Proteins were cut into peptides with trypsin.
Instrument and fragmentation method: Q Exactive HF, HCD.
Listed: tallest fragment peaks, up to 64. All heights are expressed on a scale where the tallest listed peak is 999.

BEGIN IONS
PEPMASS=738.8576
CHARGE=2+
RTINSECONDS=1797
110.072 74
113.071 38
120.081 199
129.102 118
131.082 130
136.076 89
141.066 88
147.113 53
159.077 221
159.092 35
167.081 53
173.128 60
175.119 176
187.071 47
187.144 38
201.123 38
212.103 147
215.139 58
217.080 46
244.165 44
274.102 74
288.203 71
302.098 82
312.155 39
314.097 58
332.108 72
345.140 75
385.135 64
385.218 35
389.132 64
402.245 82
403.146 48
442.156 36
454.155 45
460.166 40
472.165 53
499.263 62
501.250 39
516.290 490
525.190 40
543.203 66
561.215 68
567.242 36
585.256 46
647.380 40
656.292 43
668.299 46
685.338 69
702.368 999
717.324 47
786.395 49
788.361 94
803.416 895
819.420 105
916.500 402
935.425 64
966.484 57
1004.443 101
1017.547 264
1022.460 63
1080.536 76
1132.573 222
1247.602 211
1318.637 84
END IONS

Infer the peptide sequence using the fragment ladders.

The precursor at m/z 738.8576, charge 2+, has a neutral mass of 1475.701 Da.

y series read C-terminus first; origin at water plus a proton (19.018):
y1 175.119: +156.101 = R
y2 288.203: +113.084 = L/I
y3 402.245: +114.042 = N
y4 516.290: +114.045 = N
y5 702.368: +186.078 = W
y6 803.416: +101.048 = T
y7 916.500: +113.084 = L/I
y8 1017.547: +101.047 = T
y9 1132.573: +115.026 = D
y10 1247.602: +115.029 = D
y11 1318.637: +71.035 = A
Subtracting the last y ion from MH+: 158.07 = possibly A + S, or G + T (order not shown)

The b ions, taken from the N-terminus, build up from a proton (1.007):
b2 159.077: +158.070 = possibly A + S, or G + T (order not shown)
b 345.140: +186.063 = possibly W, or A + D, or E + G (order not shown)
b 460.166: +115.026 = D
b 561.215: +101.049 = T

Partial sequence: [158.070 Da]ADDTLTWNNLR. Any L could be I.

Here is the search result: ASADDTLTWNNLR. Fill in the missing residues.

158.070: AS, 158.069 by calculation
Its calculated mass is 1475.700 Da, and the precursor gives 1475.701.

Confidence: very high, 99%
Labelled peaks: 131.082 a2, 141.066 b2-18, 159.077 b2, 159.092 imm W, 175.119 y1, 187.071 AD internal, 187.144 TL-28 internal, 212.103 b3-18, 215.139 TL internal, 217.080 DT internal, 274.102 SAD internal, 288.203 y2, 302.098 ADD internal, 314.097 DDT-18 internal, 332.108 DDT internal, 345.140 b4, 385.218 y3-17, 389.132 SADD internal, 402.245 y3, 403.146 ADDT internal, 442.156 b5-18, 460.166 b5, 499.263 y4-17, 516.290 y4, 543.203 b6-18, 561.215 b6, 656.292 b7-18, 685.338 y5-17, 702.368 y5, 786.395 y6-17, 803.416 y6, 916.500 y7, 1017.547 y8, 1132.573 y9, 1247.602 y10, 1318.637 y11